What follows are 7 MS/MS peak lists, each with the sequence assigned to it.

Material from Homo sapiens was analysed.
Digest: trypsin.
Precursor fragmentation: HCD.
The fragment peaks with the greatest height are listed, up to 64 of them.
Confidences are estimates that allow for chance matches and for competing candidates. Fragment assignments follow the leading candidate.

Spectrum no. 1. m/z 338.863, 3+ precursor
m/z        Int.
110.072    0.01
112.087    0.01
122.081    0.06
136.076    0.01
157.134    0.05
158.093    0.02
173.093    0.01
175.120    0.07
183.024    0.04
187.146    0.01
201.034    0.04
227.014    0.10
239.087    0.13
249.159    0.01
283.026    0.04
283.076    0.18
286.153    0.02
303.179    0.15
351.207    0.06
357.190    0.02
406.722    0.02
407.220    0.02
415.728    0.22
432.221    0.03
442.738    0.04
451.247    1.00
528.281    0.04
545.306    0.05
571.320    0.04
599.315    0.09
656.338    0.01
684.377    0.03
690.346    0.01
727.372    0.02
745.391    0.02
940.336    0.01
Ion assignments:
112.087,imm(R-17)
157.134,a2
158.093,y1-17
175.120,y1
286.153,y2-17
303.179,y2
351.207,y5^2
357.190,int(AER)
406.722,y6-18^2
407.220,y6-17^2
415.728,y6^2
432.221,y3
442.738,y7-17^2
451.247,y7^2
528.281,y4-17
545.306,y4
684.377,y5-17
Ranking:
#1 LAERLEQR (confident, 98%)
Formula: C42H75N15O14; Cleavages seen: 7 of 7; Measured neutral mass: 1013.567 Da

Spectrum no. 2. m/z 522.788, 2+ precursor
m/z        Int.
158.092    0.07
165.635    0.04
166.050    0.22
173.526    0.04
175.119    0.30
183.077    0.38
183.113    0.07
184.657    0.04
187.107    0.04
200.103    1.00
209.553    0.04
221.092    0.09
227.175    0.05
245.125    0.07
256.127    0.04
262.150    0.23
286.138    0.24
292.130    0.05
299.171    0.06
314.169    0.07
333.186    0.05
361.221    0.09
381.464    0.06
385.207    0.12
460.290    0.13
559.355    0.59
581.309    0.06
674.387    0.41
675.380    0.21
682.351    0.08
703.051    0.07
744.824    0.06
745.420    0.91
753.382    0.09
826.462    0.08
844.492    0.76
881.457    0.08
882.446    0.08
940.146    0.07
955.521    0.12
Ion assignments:
158.092,y1-17
175.119,y1
183.077,b2-17
187.107,int(VS)
200.103,b2
245.125,y2-17
262.150,y2
286.138,int(VAD)
299.171,b3
314.169,int(DVV)
361.221,y3
385.207,int(VADV)
460.290,y4
559.355,y5
674.387,y6
745.420,y7
844.492,y8
955.521,y9-17
Ranking:
#1 AQVADVVVSR picked at isotope +1 (probable, 90%)
Formula: C44H78N14O15; Cleavages seen: 8 of 9; Protein's organism: Homo sapiens; Measured neutral mass: 1043.561 Da (M+1 peak)

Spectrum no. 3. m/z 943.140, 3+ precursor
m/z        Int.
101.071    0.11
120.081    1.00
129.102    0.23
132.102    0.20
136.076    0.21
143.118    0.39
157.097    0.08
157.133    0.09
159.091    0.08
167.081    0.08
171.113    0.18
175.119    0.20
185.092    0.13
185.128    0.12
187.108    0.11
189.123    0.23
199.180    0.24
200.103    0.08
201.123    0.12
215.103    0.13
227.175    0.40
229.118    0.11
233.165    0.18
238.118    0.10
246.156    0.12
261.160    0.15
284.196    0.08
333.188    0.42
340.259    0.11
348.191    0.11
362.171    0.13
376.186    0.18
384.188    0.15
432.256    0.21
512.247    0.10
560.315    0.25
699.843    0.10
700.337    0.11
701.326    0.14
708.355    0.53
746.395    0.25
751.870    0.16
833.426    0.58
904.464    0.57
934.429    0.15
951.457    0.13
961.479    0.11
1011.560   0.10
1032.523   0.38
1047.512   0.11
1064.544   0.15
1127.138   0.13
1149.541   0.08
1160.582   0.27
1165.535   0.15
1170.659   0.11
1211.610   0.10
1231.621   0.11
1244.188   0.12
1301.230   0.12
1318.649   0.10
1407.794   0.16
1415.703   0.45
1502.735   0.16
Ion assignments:
101.071,imm(Q)
120.081,imm(F)
136.076,imm(Y)
157.097,int(SP-28)
157.133,int(AL-28)
159.091,imm(W)
167.081,int(SP-18)
175.119,y1
185.092,int(SP)
185.128,int(AL)
187.108,int(VS)
200.103,int(AQ)
201.123,a2
229.118,b2
233.165,int(FL-28)
246.156,y2
261.160,int(FL)
333.188,y3
348.191,a3
376.186,b3
384.188,int(PSAQ)
432.256,y4
512.247,int(PSAQQ)
560.315,y5
699.843,y13-17^2
700.337,b6-17
708.355,y13^2
746.395,y6
751.870,y14^2
833.426,y7
904.464,y8
934.429,b8-17
951.457,b8
1032.523,y9
1047.512,b9-17
1064.544,b9
1160.582,y10
1211.610,b10
1231.621,y11
1318.649,y12
1415.703,y13
1502.735,y14
Ranking:
#1 IDFLNNYALFLSPSAQQASWQVSAR picked at isotope +1 (probable, 90%)
Formula: C129H192N34O38; Cleavages seen: 19 of 24; Protein's organism: Homo sapiens; Measured neutral mass: 2826.398 Da (M+1 peak)

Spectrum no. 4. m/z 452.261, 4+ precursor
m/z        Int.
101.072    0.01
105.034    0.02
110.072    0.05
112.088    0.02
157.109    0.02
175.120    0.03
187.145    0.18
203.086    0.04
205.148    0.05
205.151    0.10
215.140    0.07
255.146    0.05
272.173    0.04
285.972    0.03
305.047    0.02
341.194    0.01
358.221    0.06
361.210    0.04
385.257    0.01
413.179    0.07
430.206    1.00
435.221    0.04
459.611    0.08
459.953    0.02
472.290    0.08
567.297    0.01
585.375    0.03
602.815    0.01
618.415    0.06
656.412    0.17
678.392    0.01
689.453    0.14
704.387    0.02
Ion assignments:
112.088,imm(R-17)
157.109,y1-18
175.120,y1
255.146,y2-17
272.173,y2
385.257,y3
413.179,b4-17
430.206,b4
459.611,y12^3
472.290,y4
567.297,b10-17^2
585.375,y5
602.815,b11-17^2
656.412,y6
Ranking:
#1 RASDPVRRPDALSLPR (probable, 90%)
Formula: C76H132N28O23; Cleavages seen: 7 of 15; Protein's organism: Homo sapiens; Measured neutral mass: 1805.015 Da

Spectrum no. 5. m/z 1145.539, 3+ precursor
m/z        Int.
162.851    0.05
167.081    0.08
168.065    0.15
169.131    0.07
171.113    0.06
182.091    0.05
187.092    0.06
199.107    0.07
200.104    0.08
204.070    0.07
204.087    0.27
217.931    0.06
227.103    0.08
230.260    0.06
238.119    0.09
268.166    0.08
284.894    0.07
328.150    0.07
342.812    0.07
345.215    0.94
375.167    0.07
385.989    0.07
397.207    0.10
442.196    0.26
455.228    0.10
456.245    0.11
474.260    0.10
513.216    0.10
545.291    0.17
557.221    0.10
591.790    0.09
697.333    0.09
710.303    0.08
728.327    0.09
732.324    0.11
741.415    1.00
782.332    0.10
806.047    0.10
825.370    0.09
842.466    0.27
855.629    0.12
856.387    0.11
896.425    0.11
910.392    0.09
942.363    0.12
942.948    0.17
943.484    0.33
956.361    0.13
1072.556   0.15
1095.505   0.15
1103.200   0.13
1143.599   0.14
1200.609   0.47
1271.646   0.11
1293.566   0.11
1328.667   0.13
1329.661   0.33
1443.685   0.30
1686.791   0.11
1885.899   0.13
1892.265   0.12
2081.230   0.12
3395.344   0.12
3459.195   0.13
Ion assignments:
171.113,int(VA)
182.091,b2-18
199.107,int(PT)
200.104,b2
227.103,int(PE)
268.166,int(PVA)
328.150,int(PET)
345.215,y3
397.207,int(PVAE)
442.196,int(PETGG)
455.228,b5
456.245,y4-18
474.260,y4
545.291,y5
557.221,int(PTGGED)
741.415,y7
842.466,y8
896.425,b10
942.948,y20^2
1072.556,y10
1095.505,b13
1143.599,y11
1200.609,y12
1271.646,y13
1293.566,b15-18
1328.667,y14
1443.685,y15
1686.791,y18
Ranking:
#1 QAPSAPETGGAGASEAPAPTGGEDGAGAETTPVAEPTK (probable, 90%)
Formula: C142H224N40O59; Cleavages seen: 17 of 37; Protein's organism: Homo sapiens; Measured neutral mass: 3433.595 Da

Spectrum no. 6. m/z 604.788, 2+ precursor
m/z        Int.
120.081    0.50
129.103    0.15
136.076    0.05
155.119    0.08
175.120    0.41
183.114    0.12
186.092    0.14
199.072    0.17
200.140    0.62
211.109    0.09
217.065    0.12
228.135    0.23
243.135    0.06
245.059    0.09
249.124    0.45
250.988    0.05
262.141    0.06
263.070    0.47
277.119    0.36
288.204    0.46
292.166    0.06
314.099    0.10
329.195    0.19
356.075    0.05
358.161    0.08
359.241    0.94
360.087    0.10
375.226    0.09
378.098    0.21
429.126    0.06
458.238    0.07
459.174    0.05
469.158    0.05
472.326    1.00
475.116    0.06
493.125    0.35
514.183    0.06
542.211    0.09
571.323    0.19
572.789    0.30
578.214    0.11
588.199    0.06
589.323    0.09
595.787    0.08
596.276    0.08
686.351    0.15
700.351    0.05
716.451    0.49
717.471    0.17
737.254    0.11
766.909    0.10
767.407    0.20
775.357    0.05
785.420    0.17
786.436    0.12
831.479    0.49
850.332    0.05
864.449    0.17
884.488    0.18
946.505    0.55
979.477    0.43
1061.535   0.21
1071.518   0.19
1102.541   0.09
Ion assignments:
175.120,y1
199.072,b2-64
245.059,b2-18
263.070,b2
288.204,y2
314.099,b3-64
359.241,y3
360.087,b3-18
378.098,b3
429.126,b4-64
459.174,int(DDDL)
472.326,y4
475.116,b4-18
493.125,b4
542.211,b5-64
572.789,prec-64^2
588.199,b5-18
595.787,prec-18^2
596.276,prec-17^2
716.451,y6
737.254,b6
831.479,y7
850.332,b7
946.505,y8
1061.535,y9
Ranking:
#1 M[+15.9949]DDDLMLALR (confident, 99%)
Formula: C49H85N13O18S2; Cleavages seen: 8 of 9; Protein's organism: Homo sapiens; Measured neutral mass: 1207.561 Da

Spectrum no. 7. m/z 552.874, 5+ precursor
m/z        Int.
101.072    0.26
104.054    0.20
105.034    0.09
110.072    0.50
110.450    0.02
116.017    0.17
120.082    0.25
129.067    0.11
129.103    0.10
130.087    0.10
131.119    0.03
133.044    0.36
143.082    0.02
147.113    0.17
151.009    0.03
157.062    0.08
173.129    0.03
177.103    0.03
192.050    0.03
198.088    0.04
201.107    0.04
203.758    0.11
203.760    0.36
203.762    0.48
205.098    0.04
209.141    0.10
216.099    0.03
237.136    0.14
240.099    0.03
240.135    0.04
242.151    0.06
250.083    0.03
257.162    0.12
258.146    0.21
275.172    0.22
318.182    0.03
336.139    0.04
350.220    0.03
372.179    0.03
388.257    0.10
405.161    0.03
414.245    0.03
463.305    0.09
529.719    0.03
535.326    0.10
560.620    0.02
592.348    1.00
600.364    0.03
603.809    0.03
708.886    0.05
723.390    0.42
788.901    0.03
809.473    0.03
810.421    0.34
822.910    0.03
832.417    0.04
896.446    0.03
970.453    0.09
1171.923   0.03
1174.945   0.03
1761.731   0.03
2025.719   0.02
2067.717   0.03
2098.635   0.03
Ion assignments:
101.072,imm(Q)
104.054,imm(M)
110.072,imm(H)
120.082,imm(F)
129.103,y1-18
130.087,y1-17
133.044,imm(C(cam))
147.113,y1
177.103,int(GF-28)
198.088,int(SQ-18)
205.098,int(GF)
209.141,a2
216.099,int(SQ)
237.136,b2
242.151,int(IQ)
257.162,y2-18
258.146,y2-17
275.172,y2
318.182,int(GFI)
336.139,int(MGF)
350.220,b3
388.257,y3
463.305,b4
535.326,y4
592.348,y5
600.364,b5
723.390,y6
810.421,y7
822.910,b14-18^2
970.453,y8
Ranking:
#1 HVLIHTGERPFQC[+57.0215]SQC[+57.0215]SMGFIQK (confident, 99%)
Formula: C119H186N36O34S3; Cleavages seen: 12 of 22; Protein's organism: Homo sapiens; Measured neutral mass: 2759.334 Da